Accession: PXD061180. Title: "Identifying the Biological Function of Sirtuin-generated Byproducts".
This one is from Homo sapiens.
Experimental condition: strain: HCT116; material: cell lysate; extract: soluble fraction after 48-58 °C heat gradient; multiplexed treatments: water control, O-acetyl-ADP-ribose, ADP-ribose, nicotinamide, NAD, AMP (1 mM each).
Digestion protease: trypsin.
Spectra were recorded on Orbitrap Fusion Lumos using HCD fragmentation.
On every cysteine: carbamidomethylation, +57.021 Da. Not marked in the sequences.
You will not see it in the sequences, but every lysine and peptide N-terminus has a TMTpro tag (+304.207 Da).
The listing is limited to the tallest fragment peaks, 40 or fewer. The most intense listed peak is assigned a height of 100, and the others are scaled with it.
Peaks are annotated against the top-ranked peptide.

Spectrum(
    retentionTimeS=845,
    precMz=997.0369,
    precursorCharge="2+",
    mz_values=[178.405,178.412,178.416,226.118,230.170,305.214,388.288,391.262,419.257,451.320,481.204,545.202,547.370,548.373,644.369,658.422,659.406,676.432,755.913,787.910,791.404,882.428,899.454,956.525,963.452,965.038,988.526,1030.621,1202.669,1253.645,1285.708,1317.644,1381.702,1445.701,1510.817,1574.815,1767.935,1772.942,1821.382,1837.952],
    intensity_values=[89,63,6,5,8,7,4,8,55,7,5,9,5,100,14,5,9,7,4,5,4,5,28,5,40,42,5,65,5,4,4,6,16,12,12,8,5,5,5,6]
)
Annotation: 548.373: y2; 1030.621: y7; 419.257: b1; 965.038: precursor-CH4SO(2+); 963.452: b6; 899.454: b6-CH4SO; 1381.702: b11-CH4SO; 644.369: b3; 1510.817: y12-CH4SO; 1445.701: b11; 545.202: internal PQM(ox)GD; 659.406: y3-NH3; 1574.815: y12; 391.262: a1; 305.214: whole tag; 451.320: y1; 676.432: y3; 1317.644: b10; 1202.669: y9; 787.910: y12(2+); 658.422: y3-H2O; 226.118: internal PQ; 988.526: precursor-NH3(2+); 755.913: y12-CH4SO(2+); 1285.708: y10-CH4SO; 1253.645: b10-CH4SO; 791.404: b4
Top candidate: NPQM(ox)GDPGSLQPK
Reliability: 0.99
Modified residues: oxidation on M4; Chemical formula: C73[13C]14H143N19[15N]4O27S; Theoretical neutral mass: 1992.0596 Da; Mass error: -0.2 ppm; Share of listed intensity explained: 70%; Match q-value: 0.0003; From protein: Formin-binding protein 1-like (FNBP1L, Q5T0N5); Organism: Homo sapiens; Precursor neutral mass: 1992.059 Da; Order not shown by the fragments: P2-Q3, G5-D6, P7-L10